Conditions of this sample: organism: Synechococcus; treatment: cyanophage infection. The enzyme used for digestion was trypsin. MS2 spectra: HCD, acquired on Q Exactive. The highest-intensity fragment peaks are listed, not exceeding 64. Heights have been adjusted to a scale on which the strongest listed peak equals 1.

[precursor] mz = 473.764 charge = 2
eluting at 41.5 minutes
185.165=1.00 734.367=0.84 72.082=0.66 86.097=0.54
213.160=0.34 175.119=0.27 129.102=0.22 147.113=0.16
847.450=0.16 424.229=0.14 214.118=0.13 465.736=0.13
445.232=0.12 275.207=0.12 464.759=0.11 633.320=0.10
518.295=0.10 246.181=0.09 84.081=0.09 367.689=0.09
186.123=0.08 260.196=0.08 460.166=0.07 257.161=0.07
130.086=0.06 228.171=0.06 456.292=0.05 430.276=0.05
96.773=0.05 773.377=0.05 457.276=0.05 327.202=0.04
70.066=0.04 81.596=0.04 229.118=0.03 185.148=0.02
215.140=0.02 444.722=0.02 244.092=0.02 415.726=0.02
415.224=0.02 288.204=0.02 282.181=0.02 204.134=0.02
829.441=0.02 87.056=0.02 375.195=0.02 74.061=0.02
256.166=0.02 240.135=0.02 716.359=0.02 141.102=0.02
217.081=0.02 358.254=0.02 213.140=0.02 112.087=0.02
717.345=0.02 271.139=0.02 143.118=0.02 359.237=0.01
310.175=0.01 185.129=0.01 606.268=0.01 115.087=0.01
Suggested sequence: VLTDNEKK
Estimated confidence: 0.99
Chemical formula: C40H71N11O15
Theoretical neutral mass: 945.5131 Da
Share of listed intensity explained: 74%
Bond coverage: 6 of 7
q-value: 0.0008
Stretches of unproven order: N5-E6
Identified fragments:
m/z 72.082: immonium V
m/z 74.061: immonium T
m/z 84.081: immonium K-NH3
m/z 86.097: immonium L/I
m/z 87.056: immonium N
m/z 129.102: y1-H2O
m/z 130.086: y1-NH3
m/z 147.113: y1
m/z 185.165: a2
m/z 213.160: b2
m/z 215.140: int LT
m/z 217.081: int TD
m/z 244.092: int NE
m/z 275.207: y2
m/z 367.689: y6++
m/z 415.224: y7-H2O++
m/z 415.726: y7-H2O++ 13C
m/z 424.229: y7++
m/z 460.166: int TDNE
m/z 464.759: p-H2O++
m/z 518.295: y4
m/z 633.320: y5
m/z 716.359: y6-H2O
m/z 717.345: y6-NH3
m/z 734.367: y6
m/z 829.441: y7-H2O
m/z 847.450: y7